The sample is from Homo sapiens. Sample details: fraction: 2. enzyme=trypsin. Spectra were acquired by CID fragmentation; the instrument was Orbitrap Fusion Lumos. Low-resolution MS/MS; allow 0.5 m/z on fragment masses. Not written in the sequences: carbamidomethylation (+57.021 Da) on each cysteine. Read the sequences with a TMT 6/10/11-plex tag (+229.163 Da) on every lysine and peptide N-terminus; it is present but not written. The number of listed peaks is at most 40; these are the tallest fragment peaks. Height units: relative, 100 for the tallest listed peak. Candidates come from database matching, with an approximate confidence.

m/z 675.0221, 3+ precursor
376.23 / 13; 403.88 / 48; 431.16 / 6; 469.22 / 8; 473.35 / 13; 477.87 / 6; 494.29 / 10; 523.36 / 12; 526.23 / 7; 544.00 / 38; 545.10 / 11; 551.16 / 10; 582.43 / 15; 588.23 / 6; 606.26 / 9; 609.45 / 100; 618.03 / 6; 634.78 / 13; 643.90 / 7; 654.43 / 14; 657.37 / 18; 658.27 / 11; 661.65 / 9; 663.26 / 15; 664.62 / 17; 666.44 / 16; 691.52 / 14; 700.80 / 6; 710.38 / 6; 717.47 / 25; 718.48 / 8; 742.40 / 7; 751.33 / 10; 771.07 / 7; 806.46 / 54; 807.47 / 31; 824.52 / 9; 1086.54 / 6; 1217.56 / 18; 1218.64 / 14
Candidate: NMLEPSANMPWFK
Estimated confidence: 99%
Mods: only the fixed ones
Calculated monoisotopic mass: 2022.0473 Da
Matched intensity: 62%
Backbone bonds with an ion: 7 of 12
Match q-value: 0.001
Termini: one end was not made by the enzyme
Order not shown by the fragments: N1-L3, P5-A7, P10-W11
Fragment matches: 376.23 [y1]; 523.36 [y2]; 806.46 [y4]; 403.88 [y4(2+)]; 469.22 [y5(2+)]; 526.23 [y6(2+)]; 588.23 [b3]; 717.47 [b4]; 1086.54 [b8]; 544.00 [b8(2+)]; 1217.56 [b9]; 609.45 [b9(2+)]; 751.33 [b11(2+)]; 824.52 [b12(2+)]; 477.87 [b7-18(2+)]; 807.47 [y4 M+1]; 1218.64 [b9 M+1]